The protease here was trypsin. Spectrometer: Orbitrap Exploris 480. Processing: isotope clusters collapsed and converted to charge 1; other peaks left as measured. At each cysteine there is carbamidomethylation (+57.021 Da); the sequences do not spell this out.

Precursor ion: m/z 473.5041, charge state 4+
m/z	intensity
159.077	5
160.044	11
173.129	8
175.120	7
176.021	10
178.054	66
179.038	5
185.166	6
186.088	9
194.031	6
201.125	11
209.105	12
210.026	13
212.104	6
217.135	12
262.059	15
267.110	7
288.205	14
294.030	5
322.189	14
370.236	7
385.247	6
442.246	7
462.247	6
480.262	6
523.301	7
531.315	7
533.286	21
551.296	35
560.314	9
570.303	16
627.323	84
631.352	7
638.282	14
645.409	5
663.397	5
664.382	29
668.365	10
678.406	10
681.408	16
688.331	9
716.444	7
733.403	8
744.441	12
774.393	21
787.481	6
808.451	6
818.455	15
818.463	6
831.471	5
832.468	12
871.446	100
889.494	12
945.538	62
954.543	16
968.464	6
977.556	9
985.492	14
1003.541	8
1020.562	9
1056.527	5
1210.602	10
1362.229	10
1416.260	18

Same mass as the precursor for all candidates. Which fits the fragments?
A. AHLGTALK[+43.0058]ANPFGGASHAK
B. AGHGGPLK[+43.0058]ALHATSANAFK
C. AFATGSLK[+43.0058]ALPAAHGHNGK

A - AHLGTALK[+43.0058]ANPFGGASHAK. Matched fragment ions of the b and y series: 13 for A, 2 for B and 1 for C.

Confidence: 0.90
Peaks accounted for:
871.446 → y9
627.323 → y7
551.296 → b6
664.382 → b7
774.393 → y8
533.286 → b6-H2O
570.303 → y6
818.455 → b8-NH3
985.492 → y10
322.189 → b3
209.105 → b2
889.494 → b9-NH3
201.125 → y2-NH3
1210.602 → y12-NH3
186.088 → int(AN)
1020.562 → b10
1003.541 → b10-NH3
523.301 → a6
442.246 → y4
480.262 → b5
212.104 → int(NP)
968.464 → y10-NH3
462.247 → b5-H2O
159.077 → int(GT)
1056.527 → y11